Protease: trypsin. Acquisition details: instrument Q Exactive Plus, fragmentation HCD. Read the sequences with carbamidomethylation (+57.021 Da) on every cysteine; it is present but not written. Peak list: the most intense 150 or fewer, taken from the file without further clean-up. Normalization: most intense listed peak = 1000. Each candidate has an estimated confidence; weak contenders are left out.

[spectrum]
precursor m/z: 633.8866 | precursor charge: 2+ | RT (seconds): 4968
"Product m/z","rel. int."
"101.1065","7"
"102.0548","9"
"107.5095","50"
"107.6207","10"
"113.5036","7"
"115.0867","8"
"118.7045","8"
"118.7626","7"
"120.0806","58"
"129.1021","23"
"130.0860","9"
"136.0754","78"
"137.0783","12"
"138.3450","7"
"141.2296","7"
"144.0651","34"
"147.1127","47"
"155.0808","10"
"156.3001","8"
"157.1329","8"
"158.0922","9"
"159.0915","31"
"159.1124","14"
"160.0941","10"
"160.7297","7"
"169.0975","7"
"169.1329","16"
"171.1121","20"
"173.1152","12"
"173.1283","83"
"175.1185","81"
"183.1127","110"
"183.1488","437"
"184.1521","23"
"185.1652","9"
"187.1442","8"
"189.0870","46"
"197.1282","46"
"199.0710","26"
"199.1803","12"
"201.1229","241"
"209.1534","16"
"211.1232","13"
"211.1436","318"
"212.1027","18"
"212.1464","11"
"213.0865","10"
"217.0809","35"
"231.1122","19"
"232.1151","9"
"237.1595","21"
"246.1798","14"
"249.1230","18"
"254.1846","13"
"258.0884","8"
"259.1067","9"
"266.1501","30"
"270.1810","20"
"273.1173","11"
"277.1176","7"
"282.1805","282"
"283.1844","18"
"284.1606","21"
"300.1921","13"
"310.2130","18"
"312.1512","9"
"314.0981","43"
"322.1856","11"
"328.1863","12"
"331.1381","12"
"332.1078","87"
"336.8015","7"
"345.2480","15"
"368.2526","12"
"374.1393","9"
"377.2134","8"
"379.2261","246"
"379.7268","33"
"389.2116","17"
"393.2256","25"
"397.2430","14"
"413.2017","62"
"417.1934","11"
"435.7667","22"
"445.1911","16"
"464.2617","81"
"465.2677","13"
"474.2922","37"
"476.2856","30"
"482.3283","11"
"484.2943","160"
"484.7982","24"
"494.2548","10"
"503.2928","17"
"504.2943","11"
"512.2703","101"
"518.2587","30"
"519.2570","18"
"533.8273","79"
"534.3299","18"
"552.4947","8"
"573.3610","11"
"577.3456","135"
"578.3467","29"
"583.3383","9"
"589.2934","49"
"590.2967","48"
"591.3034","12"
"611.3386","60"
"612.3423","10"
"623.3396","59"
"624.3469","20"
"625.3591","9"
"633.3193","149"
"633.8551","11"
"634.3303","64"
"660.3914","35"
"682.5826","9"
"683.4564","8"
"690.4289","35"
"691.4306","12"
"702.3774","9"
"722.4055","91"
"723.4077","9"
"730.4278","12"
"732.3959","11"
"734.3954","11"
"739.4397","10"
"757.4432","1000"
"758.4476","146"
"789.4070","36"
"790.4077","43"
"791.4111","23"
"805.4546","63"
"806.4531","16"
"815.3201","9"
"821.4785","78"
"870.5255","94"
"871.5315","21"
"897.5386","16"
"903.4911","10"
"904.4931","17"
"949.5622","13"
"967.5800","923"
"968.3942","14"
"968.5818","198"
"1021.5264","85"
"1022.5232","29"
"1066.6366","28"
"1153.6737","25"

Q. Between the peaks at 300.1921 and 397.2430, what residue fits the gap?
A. gap=97.0509; residue=proline (P); residue mass=97.0528

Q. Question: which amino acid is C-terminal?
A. Lysine, i.e. K.

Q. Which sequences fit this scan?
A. LSVPLPSVEVVK
Estimated confidence: 99%

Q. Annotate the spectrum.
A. immonium K = 101.1065; immonium E = 102.0548; y1-H2O = 129.1021; y1-NH3 = 130.0860; y1 = 147.1127; VP-CO internal = 169.1329; a2 = 173.1283; b2-H2O = 183.1127; PL-CO internal = 183.1488; PL-CO internal+i = 184.1521; VP internal = 197.1282; b2 = 201.1229; PL internal = 211.1436; PL internal+i = 212.1464; y2 = 246.1798; SVP-H2O internal = 266.1501; b3-H2O = 282.1805; b3-H2O+i = 283.1844; SVP internal = 284.1606; b3 = 300.1921; VPL internal = 310.2130; y6-NH3(2+) = 322.1856; VEV internal = 328.1863; y3 = 345.2480; y7(2+) = 379.2261; y7(2+)+i = 379.7268; b4 = 397.2430; PSVE internal = 413.2017; y8(2+) = 435.7667; y4 = 474.2922; y9(2+) = 484.2943; y9(2+)+i = 484.7982; PSVEV internal = 512.2703; y10(2+) = 533.8273; y10(2+)+i = 534.3299; y5 = 573.3610; y11(2+) = 577.3456; PSVEVV internal = 611.3386; PSVEVV internal+i = 612.3423; PLPSVE internal = 623.3396; PLPSVE internal+i = 624.3469; y6 = 660.3914; y7-H2O = 739.4397; y7 = 757.4432; y7+i = 758.4476; y8 = 870.5255; y8+i = 871.5315; y9-H2O = 949.5622; y9 = 967.5800; y9+i = 968.5818; y10 = 1066.6366; y11 = 1153.6737

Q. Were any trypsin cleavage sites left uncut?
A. None were missed.

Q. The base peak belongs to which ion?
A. m/z 757.4432 is identified as y7, representing the last 7 residues (PSVEVVK), charge 1+.